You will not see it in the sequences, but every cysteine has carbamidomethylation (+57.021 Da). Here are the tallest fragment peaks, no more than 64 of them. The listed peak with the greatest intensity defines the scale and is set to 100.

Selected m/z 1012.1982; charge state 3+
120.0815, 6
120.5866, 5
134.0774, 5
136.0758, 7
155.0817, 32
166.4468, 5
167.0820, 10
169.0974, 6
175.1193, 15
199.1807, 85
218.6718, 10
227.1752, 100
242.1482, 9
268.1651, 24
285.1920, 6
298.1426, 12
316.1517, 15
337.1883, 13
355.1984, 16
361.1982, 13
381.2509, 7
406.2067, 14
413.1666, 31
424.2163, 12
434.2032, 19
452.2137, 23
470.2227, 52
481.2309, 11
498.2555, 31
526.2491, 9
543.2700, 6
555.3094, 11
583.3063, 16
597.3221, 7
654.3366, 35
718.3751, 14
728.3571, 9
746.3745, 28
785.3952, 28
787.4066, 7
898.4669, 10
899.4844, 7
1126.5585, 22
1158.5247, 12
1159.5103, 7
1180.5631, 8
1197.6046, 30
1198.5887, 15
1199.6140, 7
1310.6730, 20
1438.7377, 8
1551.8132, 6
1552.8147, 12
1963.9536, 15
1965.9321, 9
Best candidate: ILVPGLSDIYPAEDLQLANNIMGVHWR
Confidence: high, 99%
Not ruled out: none in contention
Formula: C138H216N36O39S
Precursor mass error: -0.6 ppm
Bonds covered: 14 of 26
Taxon: Proteus mirabilis
Order not shown by the fragments: V3-Y10, P11-D14
Labelled peaks: 136.08 imm. Y; 155.08 int PG; 169.10 int PA; 175.12 y1; 199.18 a2; 227.18 b2; 242.15 int LQ; 268.17 int PGL; 316.15 int LSD; 355.20 int PGLS; 361.20 y2; 413.17 int PAED; 470.22 int PGLSD; 481.23 y3-NH3; 498.26 y3; 526.25 int PAEDL; 583.31 int PGLSDI; 597.32 y4; 654.34 y5; 785.40 y6; 898.47 y7; 1126.56 y9; 1180.56 y10-NH3; 1197.60 y10; 1310.67 y11; 1438.74 y12; 1551.81 y13; 1963.95 y17

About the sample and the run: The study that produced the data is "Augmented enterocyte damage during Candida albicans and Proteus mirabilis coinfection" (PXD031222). The study covers Candida albicans and Proteus mirabilis HI4320. Sample conditions: strain: HI4320; medium: KBM cell culture medium; treatment: none (unconditioned medium); time: 5 h. Proteolysis: trypsin. Analysis was carried out on Q Exactive HF.